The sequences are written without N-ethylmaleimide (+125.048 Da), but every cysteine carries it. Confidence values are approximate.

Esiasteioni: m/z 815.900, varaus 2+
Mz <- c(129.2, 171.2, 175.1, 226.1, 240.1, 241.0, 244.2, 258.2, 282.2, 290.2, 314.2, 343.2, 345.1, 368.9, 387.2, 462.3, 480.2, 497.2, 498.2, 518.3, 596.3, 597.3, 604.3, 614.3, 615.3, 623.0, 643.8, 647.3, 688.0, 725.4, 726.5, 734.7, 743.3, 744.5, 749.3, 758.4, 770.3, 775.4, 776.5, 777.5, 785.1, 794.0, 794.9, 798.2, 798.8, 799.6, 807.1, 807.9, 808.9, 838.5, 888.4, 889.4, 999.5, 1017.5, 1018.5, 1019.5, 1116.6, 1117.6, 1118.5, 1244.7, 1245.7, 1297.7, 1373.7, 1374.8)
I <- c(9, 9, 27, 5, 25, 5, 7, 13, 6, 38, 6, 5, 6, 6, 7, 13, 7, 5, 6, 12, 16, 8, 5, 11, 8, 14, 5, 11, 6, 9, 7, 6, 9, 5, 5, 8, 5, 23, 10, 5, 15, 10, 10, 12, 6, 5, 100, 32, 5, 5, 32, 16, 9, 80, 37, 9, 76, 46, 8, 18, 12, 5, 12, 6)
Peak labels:
175.1: y1
725.4: y6
1373.7: y11
258.2: b2
518.3: b4
775.4: b6
1116.6: b9
1244.7: b10
623.0: b10(2+)
498.2: y4-NH3
838.5: y7-H2O
240.1: b2-H2O
758.4: b6-NH3
888.4: b7-H2O
807.1: prec-H2O(2+)
776.5: b6 M+1
1117.6: b9 M+1
1245.7: b10 M+1
1374.8: y11 M+1
Top candidate: QEM(+15.99)LKEMPLQDPR [good]
Modifications: oxidation on M3 | Chemical formula: C68H115N19O23S2 | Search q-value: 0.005 | Protein: Ubiquinol-cytochrome-c reductase complex assembly factor 3 (UQCC3, Q6UW78) | Species: Homo sapiens | Stretches of unproven order: Q1-E2, M3-L4, K5-E6, P8-L9, D11-P12

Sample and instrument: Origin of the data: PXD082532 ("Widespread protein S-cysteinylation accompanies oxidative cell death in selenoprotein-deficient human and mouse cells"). Organisms in this study: Homo sapiens and Mus musculus. In situ TCA precipitation, lysis with NEM thiol blocking, acetone re-precipitation, in-gel trypsin digestion; C18 nanoLC 130-min gradient, Orbitrap Fusion Lumos with FAIMS (-40/-55/-70 V), DDA with HCD and ion-trap MS2. Recorded for this sample: extract: in-gel tryptic digest. The proteins were cleaved with trypsin. Acquisition: HCD on Orbitrap Fusion Lumos. Fragment tolerance: 0.5 m/z.